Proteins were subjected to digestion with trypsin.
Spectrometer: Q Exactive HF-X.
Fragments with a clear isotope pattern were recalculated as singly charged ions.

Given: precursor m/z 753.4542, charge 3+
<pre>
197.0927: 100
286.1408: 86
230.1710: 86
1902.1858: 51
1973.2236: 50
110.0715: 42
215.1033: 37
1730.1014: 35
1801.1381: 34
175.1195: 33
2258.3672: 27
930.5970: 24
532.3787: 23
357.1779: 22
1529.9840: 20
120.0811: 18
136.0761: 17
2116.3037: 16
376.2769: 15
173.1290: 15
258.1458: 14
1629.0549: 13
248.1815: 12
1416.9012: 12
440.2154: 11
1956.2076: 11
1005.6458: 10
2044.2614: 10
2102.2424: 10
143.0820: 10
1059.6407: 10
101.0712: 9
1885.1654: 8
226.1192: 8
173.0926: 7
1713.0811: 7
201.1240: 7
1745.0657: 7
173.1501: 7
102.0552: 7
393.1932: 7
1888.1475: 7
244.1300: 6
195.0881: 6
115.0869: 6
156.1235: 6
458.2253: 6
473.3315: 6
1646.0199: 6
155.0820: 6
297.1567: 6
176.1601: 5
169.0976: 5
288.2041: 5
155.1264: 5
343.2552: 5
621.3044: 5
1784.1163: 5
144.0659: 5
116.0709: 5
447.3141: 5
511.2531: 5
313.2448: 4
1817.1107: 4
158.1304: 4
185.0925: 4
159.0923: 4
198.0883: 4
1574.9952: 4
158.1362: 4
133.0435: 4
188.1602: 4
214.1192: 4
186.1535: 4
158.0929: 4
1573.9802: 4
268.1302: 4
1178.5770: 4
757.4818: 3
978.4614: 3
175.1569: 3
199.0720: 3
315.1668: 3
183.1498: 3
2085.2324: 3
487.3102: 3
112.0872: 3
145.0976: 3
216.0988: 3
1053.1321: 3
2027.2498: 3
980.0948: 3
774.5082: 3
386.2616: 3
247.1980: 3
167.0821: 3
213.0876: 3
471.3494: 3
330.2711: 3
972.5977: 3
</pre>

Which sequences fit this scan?
(ac)-TAAATATVLK(tmt)EGVLEK(tmt)R
Probability correct: 99%

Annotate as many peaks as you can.
  102.06 E immonium
  112.09 R-NH3 immonium
  115.09 int AA-CO
  116.07 a1
  143.08 int AA
  144.07 b1
  145.10 int AT-CO
  155.08 int AT-H2O
  158.09 y1-NH3
  173.09 int AT
  173.13 int TV-CO
  175.12 y1
  197.09 b2-H2O
  201.12 int TV
  214.12 int AAA
  215.10 b2
  226.12 int AAT-H2O
  230.17 cleaved tag
  244.13 int AAT
  258.15 a3
  268.13 b3-H2O
  286.14 b3
  315.17 int AAAT
  357.18 b4
  440.22 b5-H2O
  458.23 b5
  471.35 int LK(tmt)
  487.31 int K(tmt)E
  511.25 b6-H2O
  532.38 y2
  757.48 y4-NH3
  774.51 y4
  930.60 y6
  1059.64 y7
  1416.90 y8
  1529.98 y9
  1629.05 y10
  1713.08 y11-NH3
  1730.10 y11
  1784.12 y12-NH3
  1801.14 y12
  1885.17 y13-NH3
  1902.19 y13
  1956.21 y14-NH3
  1973.22 y14
  2027.25 y15-NH3
  2044.26 y15
  2258.37 precursor

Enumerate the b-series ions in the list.
b1, b2, b3, b4 and b5.

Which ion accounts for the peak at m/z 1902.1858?
The ion y13 gives the peak at m/z 1902.1858; it corresponds to the last 13 residues (TATVLKEGVLEKR), charge 1+.

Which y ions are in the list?
y1, y2, y4, y6, y7, y8, y9, y10, y11, y12, y13, y14 and y15.

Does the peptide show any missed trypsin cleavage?
2: after K10 and K16.